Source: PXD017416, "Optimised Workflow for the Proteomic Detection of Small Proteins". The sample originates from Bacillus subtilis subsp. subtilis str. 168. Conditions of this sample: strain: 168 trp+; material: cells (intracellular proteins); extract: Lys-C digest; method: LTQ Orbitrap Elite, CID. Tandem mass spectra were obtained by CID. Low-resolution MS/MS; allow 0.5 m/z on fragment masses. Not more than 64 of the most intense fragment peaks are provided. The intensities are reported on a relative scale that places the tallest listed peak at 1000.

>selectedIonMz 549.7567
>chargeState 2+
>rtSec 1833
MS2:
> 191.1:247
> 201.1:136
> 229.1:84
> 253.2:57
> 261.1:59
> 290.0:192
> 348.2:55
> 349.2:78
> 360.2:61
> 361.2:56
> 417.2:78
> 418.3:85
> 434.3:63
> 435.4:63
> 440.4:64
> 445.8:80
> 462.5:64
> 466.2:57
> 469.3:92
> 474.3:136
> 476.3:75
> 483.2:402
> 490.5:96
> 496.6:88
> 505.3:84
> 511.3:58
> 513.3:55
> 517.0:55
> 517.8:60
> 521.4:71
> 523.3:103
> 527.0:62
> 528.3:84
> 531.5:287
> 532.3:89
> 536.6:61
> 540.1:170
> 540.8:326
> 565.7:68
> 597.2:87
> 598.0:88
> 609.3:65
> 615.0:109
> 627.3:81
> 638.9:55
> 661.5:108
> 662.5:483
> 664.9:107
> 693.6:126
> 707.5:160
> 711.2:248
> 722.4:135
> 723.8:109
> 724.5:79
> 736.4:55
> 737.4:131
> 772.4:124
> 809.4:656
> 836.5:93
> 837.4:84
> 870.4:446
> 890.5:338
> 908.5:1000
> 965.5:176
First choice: DINEHLSVGD [high, 99%]
Modifications: none
Calculated monoisotopic mass: 1097.4989 Da
Precursor error: -0.1 ppm
Cleavages seen: 6 of 9
Precursor neutral mass: 1097.499 Da
Cleavage: one end was not made by the enzyme
Order not fixed by the main ion series: D1-I2, N3-E4, H5-L6
Labelled peaks: 191.1 is y2 +GD | 290.0 is y3 +V | 627.3 is y6 +HLS | 870.4 is y8 +NE | 229.1 is b2 +DI | 722.4 is b6 | 809.4 is b7 +S | 908.5 is b8 +V | 965.5 is b9 +G | 360.2 is y4-NH3 | 201.1 is a2 | 483.2 is b9 2+ or y9-H2O 2+ | 540.8 is p-H2O 2+